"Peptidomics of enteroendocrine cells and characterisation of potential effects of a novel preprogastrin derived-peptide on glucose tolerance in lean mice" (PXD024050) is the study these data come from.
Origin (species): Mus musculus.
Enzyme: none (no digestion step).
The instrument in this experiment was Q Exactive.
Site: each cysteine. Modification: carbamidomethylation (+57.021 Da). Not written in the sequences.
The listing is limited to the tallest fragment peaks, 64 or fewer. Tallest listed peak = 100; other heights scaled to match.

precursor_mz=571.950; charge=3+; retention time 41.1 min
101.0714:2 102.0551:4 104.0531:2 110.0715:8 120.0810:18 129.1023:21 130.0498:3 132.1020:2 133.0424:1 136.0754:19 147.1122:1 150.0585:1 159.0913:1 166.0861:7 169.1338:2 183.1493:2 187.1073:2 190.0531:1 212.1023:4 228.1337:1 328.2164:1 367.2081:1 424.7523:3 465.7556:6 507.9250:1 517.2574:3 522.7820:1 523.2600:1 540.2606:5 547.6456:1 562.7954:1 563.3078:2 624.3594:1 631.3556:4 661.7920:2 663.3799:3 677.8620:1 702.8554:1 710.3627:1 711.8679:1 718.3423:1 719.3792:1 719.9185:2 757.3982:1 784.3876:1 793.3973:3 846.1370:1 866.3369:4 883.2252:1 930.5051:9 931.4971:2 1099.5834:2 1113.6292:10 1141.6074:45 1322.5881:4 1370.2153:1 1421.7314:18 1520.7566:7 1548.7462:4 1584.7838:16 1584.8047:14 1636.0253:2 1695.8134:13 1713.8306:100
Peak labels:
- 1713.8306: parent
- 136.0754: imm. Y
- 1421.7314: y_11
- 120.0810: imm. F
- 1584.8047: y_12
- 166.0861: y_1
- 1520.7566: a_12
- 102.0551: a_1
- 1322.5881: b_10
- 1548.7462: b_12
- 631.3556: y_10++
- 866.3369: b_6
- 130.0498: b_1
- 424.7523: y_7++
- 663.3799: y_5
- 101.0714: imm. Q
- 661.7920: b_10++
- 784.3876: y_12-NH3++
- 718.3423: b_11++
- 133.0424: imm. C(cam)
- 702.8554: y_11-NH3++
Top hit: (+42.01)-SYCRQEGKDRIIF (prob. 0.99)
PTMs: acetylation on the N-terminus
Elemental formula: C74H116N22O23S
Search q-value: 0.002
From protein: Mitochondrial intermembrane space import and assembly protein 40 (Chchd4, Q8VEA4)
Organism: Mus musculus
Neutral mass: 1712.828 Da
Residues the ladder does not order: R4-E6, G7-K8, D9-R10